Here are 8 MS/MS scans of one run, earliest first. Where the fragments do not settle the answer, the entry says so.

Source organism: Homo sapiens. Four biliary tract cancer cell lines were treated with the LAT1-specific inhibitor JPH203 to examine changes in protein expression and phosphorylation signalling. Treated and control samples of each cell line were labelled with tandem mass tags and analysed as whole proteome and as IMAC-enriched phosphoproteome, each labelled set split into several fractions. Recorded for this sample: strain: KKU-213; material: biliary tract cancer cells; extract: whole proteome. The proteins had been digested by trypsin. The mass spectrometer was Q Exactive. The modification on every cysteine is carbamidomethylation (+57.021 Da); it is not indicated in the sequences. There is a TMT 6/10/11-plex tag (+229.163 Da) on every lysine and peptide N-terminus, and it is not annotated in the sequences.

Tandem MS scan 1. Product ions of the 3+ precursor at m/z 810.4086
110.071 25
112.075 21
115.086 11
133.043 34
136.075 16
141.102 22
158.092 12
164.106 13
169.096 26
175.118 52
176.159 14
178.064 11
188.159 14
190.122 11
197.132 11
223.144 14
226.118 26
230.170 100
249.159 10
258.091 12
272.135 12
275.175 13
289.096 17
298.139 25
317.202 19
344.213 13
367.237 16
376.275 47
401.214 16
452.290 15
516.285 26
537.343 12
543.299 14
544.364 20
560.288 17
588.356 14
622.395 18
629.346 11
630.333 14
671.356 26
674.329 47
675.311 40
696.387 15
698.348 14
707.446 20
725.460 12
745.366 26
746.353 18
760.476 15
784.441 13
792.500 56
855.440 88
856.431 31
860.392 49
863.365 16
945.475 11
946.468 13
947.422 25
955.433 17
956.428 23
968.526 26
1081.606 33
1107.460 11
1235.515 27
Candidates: {"NTN[Deamidated]DANSCQIIIPQNQVNR": 0.80, "NTNDAN[Deamidated]SCQIIIPQNQVNR": 0.10}
Localization is not certain.
Ions assigned for the first candidate:
110.071 25 n/a
112.075 21 n/a
115.086 11 n/a
133.043 34 C(cam) immonium
136.075 16 n/a
141.102 22 n/a
158.092 12 y1-NH3
164.106 13 n/a
169.096 26 n/a
175.118 52 y1
176.159 14 n/a
178.064 11 n/a
188.159 14 n/a
190.122 11 n/a
197.132 11 n/a
223.144 14 n/a
226.118 26 n/a
230.170 100 intact tag
249.159 10 n/a
258.091 12 n/a
272.135 12 y2-NH3
275.175 13 n/a
289.096 17 n/a
298.139 25 n/a
317.202 19 n/a
344.213 13 b1
367.237 16 n/a
376.275 47 n/a
401.214 16 n/a
452.290 15 n/a
516.285 26 y4
537.343 12 n/a
543.299 14 n/a
544.364 20 n/a
560.288 17 b3
588.356 14 n/a
622.395 18 n/a
629.346 11 n/a
630.333 14 y5
671.356 26 n/a
674.329 47 n/a
675.311 40 b4
696.387 15 n/a
698.348 14 n/a
707.446 20 n/a
725.460 12 n/a
745.366 26 n/a
746.353 18 b5
760.476 15 n/a
784.441 13 n/a
792.500 56 n/a
855.440 88 y7
856.431 31 n/a
860.392 49 b6
863.365 16 n/a
945.475 11 n/a
946.468 13 n/a
947.422 25 b7
955.433 17 n/a
956.428 23 n/a
968.526 26 y8
1081.606 33 y9
1107.460 11 b8
1235.515 27 b9

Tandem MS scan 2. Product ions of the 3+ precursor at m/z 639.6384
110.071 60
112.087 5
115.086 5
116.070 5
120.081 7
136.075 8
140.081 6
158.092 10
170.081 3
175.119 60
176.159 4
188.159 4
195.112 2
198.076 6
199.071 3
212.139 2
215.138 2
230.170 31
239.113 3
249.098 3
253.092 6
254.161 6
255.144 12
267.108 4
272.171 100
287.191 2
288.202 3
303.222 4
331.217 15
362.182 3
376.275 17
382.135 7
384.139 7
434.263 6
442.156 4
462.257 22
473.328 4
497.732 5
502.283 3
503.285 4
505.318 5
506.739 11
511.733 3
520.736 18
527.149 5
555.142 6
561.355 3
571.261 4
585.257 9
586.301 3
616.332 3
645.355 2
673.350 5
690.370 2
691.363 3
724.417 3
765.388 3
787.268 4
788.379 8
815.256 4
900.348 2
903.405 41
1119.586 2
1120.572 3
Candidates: {"TMPGGN[Deamidated]DHEIFTDPR": 0.99}
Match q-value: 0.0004
Organism: Homo sapiens
Ions assigned:
110.071 60 H immonium
112.087 5 R-NH3 immonium
115.086 5 n/a
116.070 5 n/a
120.081 7 F immonium
136.075 8 n/a
140.081 6 n/a
158.092 10 y1-NH3
170.081 3 n/a
175.119 60 y1
176.159 4 n/a
188.159 4 n/a
195.112 2 n/a
198.076 6 n/a
199.071 3 n/a
212.139 2 n/a
215.138 2 n/a
230.170 31 intact tag
239.113 3 internal HE-CO
249.098 3 internal HE-H2O
253.092 6 internal DH
254.161 6 y2-H2O
255.144 12 y2-NH3
267.108 4 internal HE
272.171 100 y2
287.191 2 n/a
288.202 3 n/a
303.222 4 a1
331.217 15 b1
362.182 3 n/a
376.275 17 n/a
382.135 7 internal DHE
384.139 7 n/a
434.263 6 a2
442.156 4 internal PGGN[Deamidated]D
462.257 22 b2
473.328 4 n/a
497.732 5 n/a
502.283 3 n/a
503.285 4 n/a
505.318 5 n/a
506.739 11 n/a
511.733 3 b8-H2O 2+
520.736 18 b8 2+
527.149 5 n/a
555.142 6 n/a
561.355 3 n/a
571.261 4 n/a
585.257 9 b9 2+
586.301 3 n/a
616.332 3 b4
645.355 2 a5
673.350 5 b5
690.370 2 n/a
691.363 3 n/a
724.417 3 n/a
765.388 3 n/a
787.268 4 n/a
788.379 8 b6
815.256 4 n/a
900.348 2 n/a
903.405 41 b7
1119.586 2 n/a
1120.572 3 n/a

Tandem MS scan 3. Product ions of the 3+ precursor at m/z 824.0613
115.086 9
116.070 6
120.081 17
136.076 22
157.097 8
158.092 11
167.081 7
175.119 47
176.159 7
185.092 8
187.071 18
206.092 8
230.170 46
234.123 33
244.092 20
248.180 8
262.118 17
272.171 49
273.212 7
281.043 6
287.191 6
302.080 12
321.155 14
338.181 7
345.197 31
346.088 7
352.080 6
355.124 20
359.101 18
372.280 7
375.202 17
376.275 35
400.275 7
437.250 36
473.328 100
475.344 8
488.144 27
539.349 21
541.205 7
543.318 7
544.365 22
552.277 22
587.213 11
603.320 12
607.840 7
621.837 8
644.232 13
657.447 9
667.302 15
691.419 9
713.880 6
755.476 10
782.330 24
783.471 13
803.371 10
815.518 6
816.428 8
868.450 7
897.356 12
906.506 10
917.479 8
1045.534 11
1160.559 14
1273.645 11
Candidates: {"GIRPFPSEETTEN[Deamidated]DDDVYR": 0.90, "GIRPFPSEETTENDDDVYR picked at isotope +1": 0.10}
Either deamidation, or the instrument picked a heavier isotope.
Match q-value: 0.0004
Organism: Homo sapiens
Ions assigned for the first candidate:
115.086 9 n/a
116.070 6 n/a
120.081 17 F immonium
136.076 22 Y immonium
157.097 8 n/a
158.092 11 y1-NH3
167.081 7 n/a
175.119 47 y1
176.159 7 n/a
185.092 8 n/a
187.071 18 n/a
206.092 8 n/a
230.170 46 intact tag
234.123 33 n/a
244.092 20 n/a
248.180 8 n/a
262.118 17 n/a
272.171 49 n/a
273.212 7 n/a
281.043 6 n/a
287.191 6 b1
302.080 12 n/a
321.155 14 y2-NH3
338.181 7 y2
345.197 31 n/a
346.088 7 internal N[Deamidated]DD
352.080 6 n/a
355.124 20 n/a
359.101 18 n/a
372.280 7 a2
375.202 17 n/a
376.275 35 n/a
400.275 7 b2
437.250 36 y3
473.328 100 n/a
475.344 8 n/a
488.144 27 n/a
539.349 21 b3-NH3
541.205 7 n/a
543.318 7 n/a
544.365 22 n/a
552.277 22 y4
587.213 11 n/a
603.320 12 n/a
607.840 7 n/a
621.837 8 b9 2+
644.232 13 n/a
657.447 9 n/a
667.302 15 y5
691.419 9 n/a
713.880 6 b11-H2O 2+
755.476 10 n/a
782.330 24 y6
783.471 13 b5-NH3
803.371 10 n/a
815.518 6 n/a
816.428 8 n/a
868.450 7 n/a
897.356 12 y7
906.506 10 n/a
917.479 8 n/a
1045.534 11 n/a
1160.559 14 n/a
1273.645 11 n/a

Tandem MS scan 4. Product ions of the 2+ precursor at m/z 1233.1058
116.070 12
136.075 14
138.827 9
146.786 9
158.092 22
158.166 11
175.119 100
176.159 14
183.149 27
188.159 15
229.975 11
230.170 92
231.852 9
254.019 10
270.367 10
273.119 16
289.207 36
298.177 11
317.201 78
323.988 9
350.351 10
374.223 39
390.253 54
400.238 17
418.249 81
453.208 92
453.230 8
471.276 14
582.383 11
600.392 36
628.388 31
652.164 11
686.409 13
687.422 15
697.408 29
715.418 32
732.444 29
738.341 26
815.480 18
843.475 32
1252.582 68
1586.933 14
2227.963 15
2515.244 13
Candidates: {"STPLSQPSAN[Deamidated]GVQTEGLDYDR": 0.90}
Organism: Homo sapiens
Ions assigned:
116.070 12 n/a
136.075 14 Y immonium
138.827 9 n/a
146.786 9 n/a
158.092 22 y1-NH3
158.166 11 n/a
175.119 100 y1
176.159 14 n/a
183.149 27 n/a
188.159 15 n/a
229.975 11 n/a
230.170 92 intact tag
231.852 9 n/a
254.019 10 n/a
270.367 10 n/a
273.119 16 y2-NH3
289.207 36 a1
298.177 11 internal PLS
317.201 78 b1
323.988 9 n/a
350.351 10 n/a
374.223 39 n/a
390.253 54 a2
400.238 17 b2-H2O
418.249 81 b2
453.208 92 y3
453.230 8 n/a
471.276 14 n/a
582.383 11 n/a
600.392 36 a4
628.388 31 b4
652.164 11 n/a
686.409 13 n/a
687.422 15 a5
697.408 29 b5-H2O
715.418 32 b5
732.444 29 n/a
738.341 26 y6
815.480 18 a6
843.475 32 b6
1252.582 68 y11
1586.933 14 n/a
2227.963 15 n/a
2515.244 13 n/a

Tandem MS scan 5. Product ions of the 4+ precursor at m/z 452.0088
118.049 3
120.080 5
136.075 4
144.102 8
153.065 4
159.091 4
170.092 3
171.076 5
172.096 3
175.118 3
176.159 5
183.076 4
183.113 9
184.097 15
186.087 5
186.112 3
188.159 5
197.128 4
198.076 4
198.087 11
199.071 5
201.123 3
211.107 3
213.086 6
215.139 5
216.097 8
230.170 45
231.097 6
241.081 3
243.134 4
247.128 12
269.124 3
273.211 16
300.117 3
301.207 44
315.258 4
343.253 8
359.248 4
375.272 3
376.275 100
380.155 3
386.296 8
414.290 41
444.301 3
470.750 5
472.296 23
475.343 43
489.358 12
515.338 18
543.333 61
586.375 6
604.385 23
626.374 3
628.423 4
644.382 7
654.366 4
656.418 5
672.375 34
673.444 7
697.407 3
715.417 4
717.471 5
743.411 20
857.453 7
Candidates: {"ALEEANTELEVK picked at isotope +1": 0.99}
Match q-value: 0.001
Organism: Homo sapiens
Ions assigned:
118.049 3 n/a
120.080 5 n/a
136.075 4 n/a
144.102 8 n/a
153.065 4 n/a
159.091 4 n/a
170.092 3 n/a
171.076 5 n/a
172.096 3 n/a
175.118 3 n/a
176.159 5 n/a
183.076 4 n/a
183.113 9 n/a
184.097 15 n/a
186.087 5 internal AN
186.112 3 n/a
188.159 5 n/a
197.128 4 n/a
198.076 4 n/a
198.087 11 internal NT-H2O
199.071 5 n/a
201.123 3 n/a
211.107 3 n/a
213.086 6 internal TE-H2O
215.139 5 internal LE-CO
216.097 8 internal NT
230.170 45 intact tag
231.097 6 internal TE
241.081 3 n/a
243.134 4 internal LE
247.128 12 n/a
269.124 3 n/a
273.211 16 a1
300.117 3 n/a
301.207 44 b1
315.258 4 n/a
343.253 8 n/a
359.248 4 y1-NH3
375.272 3 n/a
376.275 100 y1
380.155 3 n/a
386.296 8 a2
414.290 41 b2
444.301 3 n/a
470.750 5 n/a
472.296 23 n/a
475.343 43 y2
489.358 12 n/a
515.338 18 a3
543.333 61 b3
586.375 6 y3-H2O
604.385 23 y3
626.374 3 n/a
628.423 4 n/a
644.382 7 a4
654.366 4 b4-H2O
656.418 5 n/a
672.375 34 b4
673.444 7 n/a
697.407 3 n/a
715.417 4 a5
717.471 5 y4
743.411 20 b5
857.453 7 b6

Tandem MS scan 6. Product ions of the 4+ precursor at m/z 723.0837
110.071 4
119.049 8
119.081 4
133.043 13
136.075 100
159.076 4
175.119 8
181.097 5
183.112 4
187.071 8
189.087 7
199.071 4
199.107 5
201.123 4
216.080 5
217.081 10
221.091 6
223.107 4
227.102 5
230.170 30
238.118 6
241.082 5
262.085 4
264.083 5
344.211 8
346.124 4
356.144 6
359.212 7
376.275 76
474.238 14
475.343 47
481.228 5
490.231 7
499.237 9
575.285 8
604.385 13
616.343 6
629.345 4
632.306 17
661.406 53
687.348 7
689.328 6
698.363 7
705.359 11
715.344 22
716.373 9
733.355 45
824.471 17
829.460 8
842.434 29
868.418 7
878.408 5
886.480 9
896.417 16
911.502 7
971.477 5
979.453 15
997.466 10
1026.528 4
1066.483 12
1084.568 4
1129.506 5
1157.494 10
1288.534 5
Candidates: {"EDTGTYTCM[Oxidation]VSEEGGNSYGEVK picked at isotope +2": 0.95}
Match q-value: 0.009
Organism: Homo sapiens
Ions assigned:
110.071 4 n/a
119.049 8 n/a
119.081 4 n/a
133.043 13 C(cam) immonium
136.075 100 Y immonium
159.076 4 internal TG
175.119 8 n/a
181.097 5 n/a
183.112 4 n/a
187.071 8 internal EG
189.087 7 internal DT-CO
199.071 4 internal DT-H2O
199.107 5 n/a
201.123 4 n/a
216.080 5 n/a
217.081 10 internal DT
221.091 6 internal YG
223.107 4 n/a
227.102 5 n/a
230.170 30 intact tag
238.118 6 n/a
241.082 5 n/a
262.085 4 internal TC
264.083 5 n/a
344.211 8 n/a
346.124 4 internal SEE
356.144 6 n/a
359.212 7 b1
376.275 76 y1
474.238 14 b2
475.343 47 y2
481.228 5 n/a
490.231 7 n/a
499.237 9 n/a
575.285 8 b3
604.385 13 y3
616.343 6 n/a
629.345 4 n/a
632.306 17 b4
661.406 53 y4
687.348 7 n/a
689.328 6 n/a
698.363 7 n/a
705.359 11 a5
715.344 22 b5-H2O
716.373 9 n/a
733.355 45 b5
824.471 17 y5
829.460 8 n/a
842.434 29 n/a
868.418 7 a6
878.408 5 b6-H2O
886.480 9 n/a
896.417 16 b6
911.502 7 y6
971.477 5 n/a
979.453 15 b7-H2O
997.466 10 b7
1026.528 4 n/a
1066.483 12 n/a
1084.568 4 n/a
1129.506 5 a8
1157.494 10 b8
1288.534 5 n/a

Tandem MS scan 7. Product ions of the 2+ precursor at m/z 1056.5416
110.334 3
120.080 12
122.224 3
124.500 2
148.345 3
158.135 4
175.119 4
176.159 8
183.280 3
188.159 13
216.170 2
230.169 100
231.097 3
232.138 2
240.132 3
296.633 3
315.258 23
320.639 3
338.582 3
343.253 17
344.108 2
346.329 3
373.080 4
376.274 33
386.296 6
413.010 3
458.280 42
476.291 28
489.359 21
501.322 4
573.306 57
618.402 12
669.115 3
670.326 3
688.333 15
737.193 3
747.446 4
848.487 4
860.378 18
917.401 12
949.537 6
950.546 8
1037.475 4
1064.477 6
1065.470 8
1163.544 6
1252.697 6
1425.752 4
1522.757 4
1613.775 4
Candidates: {"IDN[Deamidated]DGDGFVTTEELK": 0.99}
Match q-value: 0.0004
Organism: Homo sapiens
Ions assigned:
110.334 3 n/a
120.080 12 F immonium
122.224 3 n/a
124.500 2 n/a
148.345 3 n/a
158.135 4 n/a
175.119 4 n/a
176.159 8 n/a
183.280 3 n/a
188.159 13 n/a
216.170 2 n/a
230.169 100 intact tag
231.097 3 internal TE
232.138 2 n/a
240.132 3 n/a
296.633 3 n/a
315.258 23 a1
320.639 3 n/a
338.582 3 n/a
343.253 17 b1
344.108 2 n/a
346.329 3 n/a
373.080 4 n/a
376.274 33 y1
386.296 6 n/a
413.010 3 n/a
458.280 42 b2
476.291 28 n/a
489.359 21 y2
501.322 4 n/a
573.306 57 b3
618.402 12 y3
669.115 3 n/a
670.326 3 b4-H2O
688.333 15 b4
737.193 3 n/a
747.446 4 y4
848.487 4 y5
860.378 18 b6
917.401 12 b7
949.537 6 y6
950.546 8 n/a
1037.475 4 n/a
1064.477 6 b8
1065.470 8 n/a
1163.544 6 b9
1252.697 6 y9
1425.752 4 n/a
1522.757 4 y12-NH3
1613.775 4 n/a

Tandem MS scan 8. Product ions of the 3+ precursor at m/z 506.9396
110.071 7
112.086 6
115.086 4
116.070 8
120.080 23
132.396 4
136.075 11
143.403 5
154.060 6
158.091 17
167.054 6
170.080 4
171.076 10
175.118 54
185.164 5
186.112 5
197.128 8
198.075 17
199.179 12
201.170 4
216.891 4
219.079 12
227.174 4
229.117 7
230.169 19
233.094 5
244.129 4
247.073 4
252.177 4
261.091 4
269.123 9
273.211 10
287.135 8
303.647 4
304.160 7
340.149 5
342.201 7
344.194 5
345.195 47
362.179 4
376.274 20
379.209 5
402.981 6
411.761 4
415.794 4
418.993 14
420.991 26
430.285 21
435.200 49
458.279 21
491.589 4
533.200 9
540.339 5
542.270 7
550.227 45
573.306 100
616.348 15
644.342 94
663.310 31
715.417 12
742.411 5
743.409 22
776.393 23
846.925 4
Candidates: {"DIN[Deamidated]AVLIDMER": 0.99}
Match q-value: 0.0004
Organism: Homo sapiens
Ions assigned:
110.071 7 n/a
112.086 6 R-NH3 immonium
115.086 4 n/a
116.070 8 n/a
120.080 23 n/a
132.396 4 n/a
136.075 11 n/a
143.403 5 n/a
154.060 6 n/a
158.091 17 y1-NH3
167.054 6 n/a
170.080 4 n/a
171.076 10 n/a
175.118 54 y1
185.164 5 n/a
186.112 5 n/a
197.128 8 n/a
198.075 17 n/a
199.179 12 internal LI-CO
201.170 4 n/a
216.891 4 n/a
219.079 12 internal DM-CO
227.174 4 internal LI
229.117 7 internal IN[Deamidated]
230.169 19 intact tag
233.094 5 internal ME-CO
244.129 4 n/a
247.073 4 internal DM
252.177 4 n/a
261.091 4 internal ME
269.123 9 n/a
273.211 10 n/a
287.135 8 y2-NH3
303.647 4 n/a
304.160 7 y2
340.149 5 n/a
342.201 7 internal LID
344.194 5 n/a
345.195 47 b1
362.179 4 n/a
376.274 20 n/a
379.209 5 n/a
402.981 6 n/a
411.761 4 n/a
415.794 4 n/a
418.993 14 n/a
420.991 26 n/a
430.285 21 a2
435.200 49 y3
458.279 21 b2
491.589 4 n/a
533.200 9 y4-NH3
540.339 5 n/a
542.270 7 n/a
550.227 45 y4
573.306 100 b3
616.348 15 a4
644.342 94 b4
663.310 31 y5
715.417 12 a5
742.411 5 n/a
743.409 22 b5
776.393 23 y6
846.925 4 n/a